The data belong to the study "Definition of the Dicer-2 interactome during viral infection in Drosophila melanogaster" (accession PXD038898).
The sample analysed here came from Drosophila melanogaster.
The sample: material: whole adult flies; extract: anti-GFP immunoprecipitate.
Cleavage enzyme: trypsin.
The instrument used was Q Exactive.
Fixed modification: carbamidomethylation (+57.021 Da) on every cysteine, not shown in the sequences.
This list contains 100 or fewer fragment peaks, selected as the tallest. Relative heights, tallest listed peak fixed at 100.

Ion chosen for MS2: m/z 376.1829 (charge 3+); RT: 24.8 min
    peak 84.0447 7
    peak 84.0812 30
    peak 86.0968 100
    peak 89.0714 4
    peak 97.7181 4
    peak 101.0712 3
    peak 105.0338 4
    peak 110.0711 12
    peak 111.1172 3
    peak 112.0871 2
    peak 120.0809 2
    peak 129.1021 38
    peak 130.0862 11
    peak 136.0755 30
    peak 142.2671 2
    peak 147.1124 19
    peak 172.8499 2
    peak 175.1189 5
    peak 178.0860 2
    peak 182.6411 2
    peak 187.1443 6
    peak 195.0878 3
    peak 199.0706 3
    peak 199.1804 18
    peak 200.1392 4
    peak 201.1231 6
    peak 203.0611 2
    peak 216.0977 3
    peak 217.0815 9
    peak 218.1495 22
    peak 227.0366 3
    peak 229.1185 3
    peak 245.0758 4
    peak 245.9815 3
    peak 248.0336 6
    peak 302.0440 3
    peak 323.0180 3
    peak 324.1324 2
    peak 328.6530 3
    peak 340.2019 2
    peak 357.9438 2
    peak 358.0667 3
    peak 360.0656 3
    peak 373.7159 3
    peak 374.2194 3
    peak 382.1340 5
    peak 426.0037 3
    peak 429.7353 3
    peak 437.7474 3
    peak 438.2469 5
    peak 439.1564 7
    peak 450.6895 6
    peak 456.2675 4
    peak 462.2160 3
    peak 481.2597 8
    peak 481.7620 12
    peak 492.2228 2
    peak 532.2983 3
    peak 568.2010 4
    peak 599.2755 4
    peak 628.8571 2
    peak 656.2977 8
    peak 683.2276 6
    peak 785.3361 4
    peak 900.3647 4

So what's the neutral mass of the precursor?
The expression (m/z − 1.00728) × 3 evaluates to 1125.527 Da.

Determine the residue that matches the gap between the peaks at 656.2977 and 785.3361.
gap=129.0384; residue=glutamate (E); residue mass=129.0426

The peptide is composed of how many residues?
Peptide length = 10 residues.

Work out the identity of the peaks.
{"147.1124": "y(1)+ +K", "218.1495": "y(2)+ +A", "462.2160": "y(4)+ +ED", "599.2755": "y(5)+ +H", "656.2977": "y(6)+ +G", "328.6530": "y(6)++", "785.3361": "y(7)+ +E", "900.3647": "y(8)+ +D", "450.6895": "y(8)++", "129.1021": "y(1)-H2O+", "130.0862": "y(1)-NH3+", "200.1392": "y(2)-H2O+", "201.1231": "y(2)-NH3+", "199.1804": "a(2)+", "195.0878": "int. GH", "217.0815": "int. DE-CO", "229.1185": "int. ID", "245.0758": "int. DE", "382.1340": "int. HED", "439.1564": "int. DEGH", "84.0447": "immonium E-H2O", "84.0812": "immonium K-NH3", "86.0968": "immonium L/I", "110.0711": "immonium H"}

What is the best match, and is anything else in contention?
LIDEGHEDAK (99%)

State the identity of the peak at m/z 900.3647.
m/z 900.3647: y(8)+, the last 8 residues (DEGHEDAK), charge 1+.

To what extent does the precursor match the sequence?
Taking 376.1840 as the calculated m/z, the error equals -3.0 ppm.

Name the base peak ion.
Peak m/z 86.0968 -> immonium L/I: the immonium ion of leucine or isoleucine.

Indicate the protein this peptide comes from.
Spectrin beta chain (beta-Spec, Q00963), residues 1553 to 1562 (not unique: other genes encoding it, 1).